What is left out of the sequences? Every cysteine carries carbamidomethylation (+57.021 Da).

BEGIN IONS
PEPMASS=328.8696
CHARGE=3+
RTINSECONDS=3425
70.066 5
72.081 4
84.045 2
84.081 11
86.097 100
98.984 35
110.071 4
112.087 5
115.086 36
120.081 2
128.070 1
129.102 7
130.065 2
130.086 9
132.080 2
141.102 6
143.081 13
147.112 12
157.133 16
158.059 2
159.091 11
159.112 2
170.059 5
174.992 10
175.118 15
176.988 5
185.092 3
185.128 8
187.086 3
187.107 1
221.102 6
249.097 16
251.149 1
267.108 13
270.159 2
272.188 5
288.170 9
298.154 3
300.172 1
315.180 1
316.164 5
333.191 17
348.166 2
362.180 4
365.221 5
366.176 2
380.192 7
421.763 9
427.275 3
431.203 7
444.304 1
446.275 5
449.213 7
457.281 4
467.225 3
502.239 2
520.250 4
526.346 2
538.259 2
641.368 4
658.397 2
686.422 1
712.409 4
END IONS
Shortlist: {"AALADVLRR": "99%"}
Chemical formula: C42H77N15O12
Calculated mass: 983.5876 Da
Precursor error: -0.7 ppm
Protein: Echinoderm microtubule-associated protein-like 4 (EML4, Q9HC35)
Location: 43-51
Protein's organism: Homo sapiens
Stretches of unproven order: L7-R8
What each peak is:
Imm-V 72.08
Imm-L/I 86.10
Imm-R-NH3 112.09
a2 115.09
b2 143.08
internal AL-CO 157.13
y1 175.12
internal AL 185.13
y4++ 272.19
y6++ 365.22
y7++ 421.76
y3-NH3 427.28
y3 444.30
y8++ 457.28
y4-NH3 526.35
y5-NH3 641.37
y5 658.40
y6-NH3 712.41

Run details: The sample comes from Homo sapiens. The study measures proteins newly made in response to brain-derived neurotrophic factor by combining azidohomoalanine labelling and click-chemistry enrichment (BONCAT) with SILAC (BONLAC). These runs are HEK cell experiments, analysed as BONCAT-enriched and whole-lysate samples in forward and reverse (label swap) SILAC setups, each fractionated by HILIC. Sample details: material: cultured cells; fraction: HILIC fraction 11. Digested with trypsin. Acquired with HCD fragmentation.